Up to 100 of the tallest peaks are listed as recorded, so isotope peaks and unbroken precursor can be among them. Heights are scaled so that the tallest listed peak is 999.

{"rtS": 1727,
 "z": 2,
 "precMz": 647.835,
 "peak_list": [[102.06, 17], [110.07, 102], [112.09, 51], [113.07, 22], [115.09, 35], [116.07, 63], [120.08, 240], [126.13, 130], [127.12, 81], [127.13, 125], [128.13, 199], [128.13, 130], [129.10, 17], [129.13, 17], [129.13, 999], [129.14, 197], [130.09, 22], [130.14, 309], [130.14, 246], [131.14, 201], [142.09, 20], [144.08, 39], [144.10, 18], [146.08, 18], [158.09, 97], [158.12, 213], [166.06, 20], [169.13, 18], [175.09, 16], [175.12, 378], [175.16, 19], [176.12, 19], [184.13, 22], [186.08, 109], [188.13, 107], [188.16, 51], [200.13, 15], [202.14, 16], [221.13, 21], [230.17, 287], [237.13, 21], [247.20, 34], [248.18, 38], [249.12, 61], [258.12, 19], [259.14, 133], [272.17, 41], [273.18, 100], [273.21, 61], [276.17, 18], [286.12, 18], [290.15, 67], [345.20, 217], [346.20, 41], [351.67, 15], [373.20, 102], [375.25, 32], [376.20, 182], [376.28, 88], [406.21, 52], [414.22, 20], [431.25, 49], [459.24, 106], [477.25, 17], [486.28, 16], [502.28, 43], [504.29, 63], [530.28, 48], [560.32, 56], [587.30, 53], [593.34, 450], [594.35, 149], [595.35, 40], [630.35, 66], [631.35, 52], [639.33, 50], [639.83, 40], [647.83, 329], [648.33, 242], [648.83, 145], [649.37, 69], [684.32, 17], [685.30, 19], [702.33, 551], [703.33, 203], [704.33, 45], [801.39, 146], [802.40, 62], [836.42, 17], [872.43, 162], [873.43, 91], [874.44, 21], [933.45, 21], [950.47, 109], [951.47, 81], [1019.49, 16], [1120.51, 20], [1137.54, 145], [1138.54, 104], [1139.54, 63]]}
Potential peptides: {"[+229.1629]-DNAGDVAFTR": "almost certain, 99%"}
Modified residues: a TMT 6/10/11-plex tag on the N-terminus
Molecular formula: C52[13C]4H88N15[15N]O19
Matched intensity: 74%
Cleavages seen: 9 of 9
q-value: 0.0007
Organism: Mus musculus
Neutral mass: 1293.655 Da
Residues whose order the peaks leave open: none
Fragment assignments: imm. R-NH3 (112.09); imm. F (120.08); reporter (126.13); reporter (127.12); reporter (127.13); reporter (128.13); reporter (128.13); reporter (129.13); reporter (129.13); reporter (129.14); reporter (130.14); reporter (130.14); reporter (131.14); y1-NH3 (158.09); y1 (175.12); y1 13C (176.12); internal FT-CO (221.13); cleaved tag (230.17); internal FT (249.12); y2-NH3 (259.14); y2 (276.17); b1 (345.20); b1 13C (346.20); y3-NH3 (406.21); a2 (431.25); b2 (459.24); y4-NH3 (477.25); a3 (502.28); b3 (530.28); b4 (587.30); y5 (593.34); y5 13C (594.35); y5 13C2 (595.35); parent++ (647.83); parent++ 13C (648.33); parent++ 13C2 (648.83); b5-H2O (684.32); b5-NH3 (685.30); b5 (702.33); b5 13C (703.33); b5 13C2 (704.33); b6 (801.39); b6 13C (802.40); y8 (836.42); b7 (872.43); b7 13C (873.43); b7 13C2 (874.44); y9-NH3 (933.45); y9 (950.47); y9 13C (951.47); b8 (1019.49)

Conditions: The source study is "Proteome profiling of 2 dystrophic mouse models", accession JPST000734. The biological source of the sample is Mus musculus. Sample conditions: strain: C57BL/6 background; material: tibialis anterior muscle; health: mixed: healthy and Duchenne muscular dystrophy models; time: 80 weeks of age; multiplexed genotypes: wild type, mdx, mdx52 (3 mice each); fraction: IEF fraction 19. Protein digestion was performed with trypsin. The spectra come from Q Exactive, and fragmentation was by HCD.